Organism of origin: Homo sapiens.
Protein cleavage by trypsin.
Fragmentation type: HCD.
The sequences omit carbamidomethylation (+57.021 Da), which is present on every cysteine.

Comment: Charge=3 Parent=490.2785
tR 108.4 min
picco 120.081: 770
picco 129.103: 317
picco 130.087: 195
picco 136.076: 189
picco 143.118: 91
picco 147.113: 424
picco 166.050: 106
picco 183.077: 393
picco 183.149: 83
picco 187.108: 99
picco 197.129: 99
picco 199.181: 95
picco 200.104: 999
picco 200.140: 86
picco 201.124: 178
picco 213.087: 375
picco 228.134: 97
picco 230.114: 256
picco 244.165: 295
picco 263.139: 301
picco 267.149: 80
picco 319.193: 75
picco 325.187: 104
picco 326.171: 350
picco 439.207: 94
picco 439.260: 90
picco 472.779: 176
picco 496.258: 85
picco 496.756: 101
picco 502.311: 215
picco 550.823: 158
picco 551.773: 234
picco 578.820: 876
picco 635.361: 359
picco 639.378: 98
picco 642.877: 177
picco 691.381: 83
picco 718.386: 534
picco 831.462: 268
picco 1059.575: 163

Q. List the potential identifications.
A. AQLPDLLSEQRAK, secure, 99%

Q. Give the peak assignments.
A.
b2 200.104
y10^2+ 578.820
y6 718.386
y1 147.113
b2-NH3 183.077
int PD 213.087
y11^2+ 635.361
int LPD 326.171
y1-H2O 129.103
y7 831.462
y4 502.311
y1-NH3 130.087
y2-NH3 201.124
y8^2+ 472.779
y9 1059.575
y2-H2O 200.140